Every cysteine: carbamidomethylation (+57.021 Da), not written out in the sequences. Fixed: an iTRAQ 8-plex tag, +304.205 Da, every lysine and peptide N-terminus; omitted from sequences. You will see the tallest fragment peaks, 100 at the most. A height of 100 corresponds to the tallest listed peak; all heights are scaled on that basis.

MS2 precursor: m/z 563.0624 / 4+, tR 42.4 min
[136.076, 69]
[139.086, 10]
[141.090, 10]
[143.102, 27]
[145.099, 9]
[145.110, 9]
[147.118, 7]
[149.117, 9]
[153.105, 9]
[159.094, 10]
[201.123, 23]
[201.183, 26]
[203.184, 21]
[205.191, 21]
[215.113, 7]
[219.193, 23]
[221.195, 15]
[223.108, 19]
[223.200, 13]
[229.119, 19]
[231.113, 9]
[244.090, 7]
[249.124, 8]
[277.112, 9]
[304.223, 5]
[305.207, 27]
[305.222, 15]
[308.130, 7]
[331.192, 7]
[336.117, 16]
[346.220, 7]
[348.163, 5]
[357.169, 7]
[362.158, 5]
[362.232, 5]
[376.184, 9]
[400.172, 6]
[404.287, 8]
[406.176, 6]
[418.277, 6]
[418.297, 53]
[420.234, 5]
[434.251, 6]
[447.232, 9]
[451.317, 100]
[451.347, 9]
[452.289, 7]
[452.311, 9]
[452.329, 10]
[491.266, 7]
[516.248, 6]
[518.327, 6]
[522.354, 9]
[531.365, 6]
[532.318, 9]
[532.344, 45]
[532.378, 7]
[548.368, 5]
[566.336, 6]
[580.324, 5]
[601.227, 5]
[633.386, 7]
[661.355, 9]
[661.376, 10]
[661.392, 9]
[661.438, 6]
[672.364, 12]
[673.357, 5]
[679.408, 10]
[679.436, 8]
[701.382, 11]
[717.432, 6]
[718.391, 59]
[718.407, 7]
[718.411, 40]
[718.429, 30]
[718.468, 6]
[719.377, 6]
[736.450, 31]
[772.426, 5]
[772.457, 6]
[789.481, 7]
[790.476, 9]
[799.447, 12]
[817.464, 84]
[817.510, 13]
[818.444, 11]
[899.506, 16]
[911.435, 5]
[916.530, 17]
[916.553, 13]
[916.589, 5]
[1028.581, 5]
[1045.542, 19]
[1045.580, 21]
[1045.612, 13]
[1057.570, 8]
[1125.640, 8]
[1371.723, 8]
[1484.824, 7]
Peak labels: 451.317 y1; 817.464 b5; 136.076 imm(Y); 418.297 b1; 532.344 b2; 736.450 y4; 718.429 y4-H2O; 1045.580 b7; 916.530 b6; 899.506 y5; 336.117 YGD internal; 799.447 b5-H2O; 701.382 b4-NH3; 661.376 b3; 376.184 VEF internal; 1057.570 y7; 679.436 y3; 718.407 b4; 633.386 a3; 789.481 a5
Top hit: LNEGVVEFASYGDLK (prob. 99%)
Modified residues: only the fixed ones
Explained intensity: 40%
Cleavages seen: 12 of 14
From protein: RRM domain-containing protein (SRSF5, A0ABI7Y314)
Protein positions: 144-158
Residues whose order the peaks leave open: A9-S10, D13-L14

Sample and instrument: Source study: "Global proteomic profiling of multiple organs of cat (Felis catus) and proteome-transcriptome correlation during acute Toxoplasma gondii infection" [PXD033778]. The sample comes from Felis catus. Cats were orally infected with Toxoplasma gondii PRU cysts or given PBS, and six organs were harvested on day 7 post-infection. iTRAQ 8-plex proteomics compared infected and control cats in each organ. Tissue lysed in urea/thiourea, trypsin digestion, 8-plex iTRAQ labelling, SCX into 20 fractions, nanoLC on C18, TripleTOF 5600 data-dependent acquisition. Experimental condition: time: 7 days post-infection. The proteins had been digested by trypsin. Measured on TripleTOF 5600.